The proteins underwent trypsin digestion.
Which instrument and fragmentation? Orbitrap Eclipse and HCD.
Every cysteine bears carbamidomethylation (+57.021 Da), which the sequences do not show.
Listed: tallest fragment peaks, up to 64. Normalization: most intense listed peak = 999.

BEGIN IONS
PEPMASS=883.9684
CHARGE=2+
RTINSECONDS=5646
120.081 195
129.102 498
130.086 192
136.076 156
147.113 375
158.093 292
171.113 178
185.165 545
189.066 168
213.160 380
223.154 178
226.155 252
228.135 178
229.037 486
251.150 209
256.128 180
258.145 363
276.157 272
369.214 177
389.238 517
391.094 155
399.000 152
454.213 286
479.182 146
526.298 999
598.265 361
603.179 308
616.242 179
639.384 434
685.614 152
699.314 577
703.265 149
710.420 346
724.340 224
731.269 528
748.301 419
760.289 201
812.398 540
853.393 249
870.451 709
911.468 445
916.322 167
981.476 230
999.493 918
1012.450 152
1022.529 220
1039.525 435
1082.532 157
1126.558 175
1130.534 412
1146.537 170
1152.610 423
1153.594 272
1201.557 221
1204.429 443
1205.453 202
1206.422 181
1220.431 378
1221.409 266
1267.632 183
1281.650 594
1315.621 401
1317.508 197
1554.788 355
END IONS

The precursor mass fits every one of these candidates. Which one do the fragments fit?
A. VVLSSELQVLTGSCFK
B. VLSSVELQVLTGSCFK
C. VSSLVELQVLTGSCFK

VLSSVELQVLTGSCFK, listed as B. Matched ions (b and y): 9 for A, 11 for B and 9 for C.

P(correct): 0.99
Annotation:
mz,ion
1281.650,y11
699.314,y6
185.165,a2
812.398,y7
129.102,y1-H2O
911.468,y8
1039.525,y9
1152.610,y10
213.160,b2
147.113,y1
598.265,y5
1554.788,y14
454.213,y3
120.081,imm(F)
130.086,y1-NH3
369.214,b4-H2O